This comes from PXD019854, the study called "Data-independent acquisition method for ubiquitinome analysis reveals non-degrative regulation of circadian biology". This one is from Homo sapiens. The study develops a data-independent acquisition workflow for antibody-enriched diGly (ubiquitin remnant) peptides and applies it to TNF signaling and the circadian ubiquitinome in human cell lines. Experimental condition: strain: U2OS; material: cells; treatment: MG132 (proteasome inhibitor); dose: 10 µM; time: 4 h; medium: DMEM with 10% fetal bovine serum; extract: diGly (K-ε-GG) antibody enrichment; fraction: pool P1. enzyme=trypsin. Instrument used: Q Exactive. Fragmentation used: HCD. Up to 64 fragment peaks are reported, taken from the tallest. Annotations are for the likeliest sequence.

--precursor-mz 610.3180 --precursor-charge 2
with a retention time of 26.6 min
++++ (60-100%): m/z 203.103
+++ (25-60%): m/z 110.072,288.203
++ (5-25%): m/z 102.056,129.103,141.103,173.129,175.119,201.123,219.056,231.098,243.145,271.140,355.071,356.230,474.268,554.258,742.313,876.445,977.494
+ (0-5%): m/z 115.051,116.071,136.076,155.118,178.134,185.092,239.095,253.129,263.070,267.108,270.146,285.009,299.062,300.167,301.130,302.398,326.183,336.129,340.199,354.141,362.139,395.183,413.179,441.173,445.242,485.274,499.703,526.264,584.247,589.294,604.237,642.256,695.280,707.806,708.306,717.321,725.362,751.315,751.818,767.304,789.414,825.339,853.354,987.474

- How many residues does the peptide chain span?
  10 amino acid residues.

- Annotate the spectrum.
  y1 175.119 | y2 288.203 | b2-H2O 326.183 | y4 474.268 | y5 589.294 | y7 789.414 | y8 876.445 | y9 977.494

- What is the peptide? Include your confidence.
  K(gg)TSSLDADLR (almost certain)

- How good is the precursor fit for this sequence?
  theoretical_mz=610.3175; error=+0.8 ppm.

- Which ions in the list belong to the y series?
  y1, y2, y4, y5, y7, y8 and y9.